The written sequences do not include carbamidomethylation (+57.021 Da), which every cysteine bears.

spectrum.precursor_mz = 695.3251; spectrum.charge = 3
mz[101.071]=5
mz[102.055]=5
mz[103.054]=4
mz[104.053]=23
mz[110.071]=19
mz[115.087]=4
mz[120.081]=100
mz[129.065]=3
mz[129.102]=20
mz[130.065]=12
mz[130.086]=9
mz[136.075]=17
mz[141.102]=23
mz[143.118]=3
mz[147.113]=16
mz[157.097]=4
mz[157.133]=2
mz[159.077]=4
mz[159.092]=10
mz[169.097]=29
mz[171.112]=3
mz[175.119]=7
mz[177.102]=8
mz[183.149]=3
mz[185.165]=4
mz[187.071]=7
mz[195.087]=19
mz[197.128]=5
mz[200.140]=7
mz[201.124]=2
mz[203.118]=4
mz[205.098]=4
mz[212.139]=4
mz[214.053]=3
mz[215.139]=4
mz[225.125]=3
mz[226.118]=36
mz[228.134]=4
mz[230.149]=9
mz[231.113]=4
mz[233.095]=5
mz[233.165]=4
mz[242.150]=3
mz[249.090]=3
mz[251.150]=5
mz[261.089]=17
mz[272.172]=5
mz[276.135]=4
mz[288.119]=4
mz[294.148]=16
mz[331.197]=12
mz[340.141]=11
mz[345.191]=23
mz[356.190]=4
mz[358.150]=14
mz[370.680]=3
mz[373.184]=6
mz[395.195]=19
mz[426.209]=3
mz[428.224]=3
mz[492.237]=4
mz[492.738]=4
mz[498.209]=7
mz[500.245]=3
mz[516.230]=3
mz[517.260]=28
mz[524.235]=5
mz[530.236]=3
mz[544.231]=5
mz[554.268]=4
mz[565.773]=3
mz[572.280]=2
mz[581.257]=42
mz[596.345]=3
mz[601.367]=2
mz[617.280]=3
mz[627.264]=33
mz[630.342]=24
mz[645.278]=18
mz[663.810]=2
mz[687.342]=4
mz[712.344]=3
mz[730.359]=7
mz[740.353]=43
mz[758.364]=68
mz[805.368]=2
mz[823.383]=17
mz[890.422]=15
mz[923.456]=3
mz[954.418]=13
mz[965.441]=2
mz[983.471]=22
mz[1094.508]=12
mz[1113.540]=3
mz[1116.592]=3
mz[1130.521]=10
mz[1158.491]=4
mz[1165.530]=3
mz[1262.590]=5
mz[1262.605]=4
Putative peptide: HGYWTLPAGFMELGETM(+15.99)K (99%)
PTMs: oxidation on M17
Elemental formula: C95H138N22O27S2
Theoretical neutral mass: 2082.9543 Da
Mass error: -0.4 ppm
Explained intensity: 81%
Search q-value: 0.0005
Residues whose order the peaks leave open: H1-G2, P7-G9, E12-L13
Interpreted peaks: [(147.11, "y1"), (294.15, "y2"), (395.20, "y3"), (524.24, "y4"), (581.26, "y5"), (823.38, "y7"), (954.42, "y8"), (663.81, "y12^2+"), (195.09, "b2"), (358.15, "b3"), (544.23, "b4"), (645.28, "b5"), (758.36, "b6"), (983.47, "b9"), (492.24, "b9^2+"), (565.77, "b10^2+"), (129.10, "y1-H2O"), (130.09, "y1-NH3"), (230.15, "y2-CH4SO"), (276.14, "y2-H2O"), (331.20, "y3-CH4SO"), (517.26, "y5-CH4SO"), (630.34, "y6-CH4SO"), (805.37, "y7-H2O"), (890.42, "y8-CH4SO"), (1262.61, "y12-CH4SO"), (965.44, "y17-NH3^2+"), (340.14, "b3-H2O"), (627.26, "b5-H2O"), (740.35, "b6-H2O"), (370.68, "b6-H2O^2+"), (617.28, "a5"), (101.07, "int AG-CO"), (129.07, "int AG"), (141.10, "int PA-CO"), (143.12, "int LG-CO"), (159.08, "int GE-CO"), (169.10, "int PA"), (171.11, "int LG"), (177.10, "int GF-CO"), (187.07, "int GE"), (197.13, "int TL-H2O"), (205.10, "int GF"), (215.14, "int TL"), (226.12, "int PAG"), (233.10, "int ME-CO"), (249.09, "int TM(+15.99)"), (261.09, "int ME"), (288.12, "int GET"), (373.18, "int PAGF"), (102.06, "imm E"), (104.05, "imm M"), (110.07, "imm H"), (120.08, "imm F"), (136.08, "imm Y"), (159.09, "imm W"), (492.74, "b9^2+ M+1")]

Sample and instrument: Digested with trypsin. Instrument for these spectra: Q Exactive. Charge deconvolution was applied to those fragments whose charge was readable.